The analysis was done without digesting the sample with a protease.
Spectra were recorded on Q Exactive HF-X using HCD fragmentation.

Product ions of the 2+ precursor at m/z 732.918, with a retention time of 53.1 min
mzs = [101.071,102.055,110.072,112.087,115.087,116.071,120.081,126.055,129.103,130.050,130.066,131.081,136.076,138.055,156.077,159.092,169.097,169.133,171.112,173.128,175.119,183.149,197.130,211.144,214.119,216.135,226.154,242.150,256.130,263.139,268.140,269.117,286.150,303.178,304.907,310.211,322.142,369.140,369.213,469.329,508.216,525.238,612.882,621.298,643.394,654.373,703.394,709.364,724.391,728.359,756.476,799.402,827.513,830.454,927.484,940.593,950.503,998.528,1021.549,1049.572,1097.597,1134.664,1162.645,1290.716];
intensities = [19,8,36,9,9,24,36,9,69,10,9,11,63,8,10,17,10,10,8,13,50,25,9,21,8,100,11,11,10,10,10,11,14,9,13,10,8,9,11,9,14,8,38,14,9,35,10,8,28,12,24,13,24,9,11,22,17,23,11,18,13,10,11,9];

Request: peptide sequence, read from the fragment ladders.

The precursor's neutral mass is 1463.821 Da, given m/z 732.918 and charge 2+.

y series (read from the C-terminus; start 19.018, water plus a proton):
y1 175.119: +156.101 = R
y2 303.178: +128.059 = Q
y(n) 643.394: +340.216 = a stretch that the mass alone does not identify
y(n) 756.476: +113.082 = L/I
y(n) 827.513: +71.037 = A
y(n) 940.593: +113.080 = L/I
What is left from the last y ion to MH+: 524.24 = a stretch that the mass alone does not identify

The b ions, taken from the N-terminus, build up from a proton (1.007):
b(n) 369.140: +368.133 = a stretch that the mass alone does not identify
b(n) 525.238: +156.098 = R
b(n) 709.364: +184.126 = tentatively A + L/I, order unknown
b(n) 950.503: +241.139 = tentatively L/I + Q, order unknown
b(n) 1049.572: +99.069 = V
b(n) 1162.645: +113.073 = L/I
b(n) 1290.716: +128.071 = Q
Remainder from the last b ion to MH+ minus water: 156.10 = R

Across the two ladders, b 950.503 to the complement of y 643.394: 128.06 = Q

Combined: <368.133>RLALQVLQR. These steps give only the mass of each gap. Read L as L or I.

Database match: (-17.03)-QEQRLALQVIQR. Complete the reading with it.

(-17.03)-QEQ accounts for the 368.133 gap (calc. 368.133).
The peptide's calculated mass is 1463.821 Da.

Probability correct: 99%
Peak assignments:
175.119	y1
303.178	y2
643.394	y5
756.476	y6
827.513	y7
940.593	y8
612.882	y10^2+
369.140	b3
525.238	b4
709.364	b6
950.503	b8
1049.572	b9
1162.645	b10
1290.716	b11
286.150	y2-NH3
508.216	b4-NH3
621.298	b5-NH3
1134.664	a10
101.071	Q immonium
102.055	E immonium
112.087	R-NH3 immonium